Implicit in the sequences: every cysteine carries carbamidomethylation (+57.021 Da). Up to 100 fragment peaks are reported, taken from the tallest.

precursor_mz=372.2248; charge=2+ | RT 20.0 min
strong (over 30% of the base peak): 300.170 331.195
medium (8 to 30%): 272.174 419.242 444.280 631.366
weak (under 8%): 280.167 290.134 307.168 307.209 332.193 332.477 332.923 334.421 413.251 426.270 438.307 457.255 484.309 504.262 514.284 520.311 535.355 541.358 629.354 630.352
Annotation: none
Rank 1: no peptide assigned

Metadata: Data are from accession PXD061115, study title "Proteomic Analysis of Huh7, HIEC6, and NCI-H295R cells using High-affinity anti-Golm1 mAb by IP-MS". The sample comes from Homo sapiens. Conditions of this sample: strain: NCI-H295R; treatment: control IgG pull-down; extract: immunoprecipitation. Enzyme: trypsin. Analysis was carried out on Bruker Daltonics timsTOF series.